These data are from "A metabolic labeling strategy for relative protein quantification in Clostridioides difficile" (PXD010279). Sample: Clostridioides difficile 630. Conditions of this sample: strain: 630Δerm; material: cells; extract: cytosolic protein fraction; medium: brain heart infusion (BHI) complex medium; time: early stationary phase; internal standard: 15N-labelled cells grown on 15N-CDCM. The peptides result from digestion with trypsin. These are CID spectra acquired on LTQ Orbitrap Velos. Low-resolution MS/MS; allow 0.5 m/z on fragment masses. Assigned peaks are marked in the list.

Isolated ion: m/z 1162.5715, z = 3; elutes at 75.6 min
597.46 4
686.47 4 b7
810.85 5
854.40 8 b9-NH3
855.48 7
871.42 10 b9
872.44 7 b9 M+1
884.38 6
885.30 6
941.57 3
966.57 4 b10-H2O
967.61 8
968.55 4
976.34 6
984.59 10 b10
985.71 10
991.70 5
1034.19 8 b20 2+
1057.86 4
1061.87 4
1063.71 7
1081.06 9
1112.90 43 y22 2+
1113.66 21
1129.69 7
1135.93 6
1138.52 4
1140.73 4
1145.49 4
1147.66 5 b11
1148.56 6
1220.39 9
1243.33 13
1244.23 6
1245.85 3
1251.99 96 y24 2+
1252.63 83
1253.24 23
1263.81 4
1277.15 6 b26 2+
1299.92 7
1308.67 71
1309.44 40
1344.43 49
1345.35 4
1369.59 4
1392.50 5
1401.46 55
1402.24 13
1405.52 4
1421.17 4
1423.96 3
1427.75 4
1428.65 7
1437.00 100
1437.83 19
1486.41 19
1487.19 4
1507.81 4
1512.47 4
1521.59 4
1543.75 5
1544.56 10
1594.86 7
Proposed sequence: AEVTDVANAIYDGTDAIM[Oxidation]LSGETAAGKYPVEAVK
Confidence: good
Modified residues: oxidation on M18; Chemical formula: C151H241N37O55S; Calculated mass: 3484.6919 Da; Precursor error: +0.2 ppm; Explained intensity: 22%; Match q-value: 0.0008; Organism: Clostridioides difficile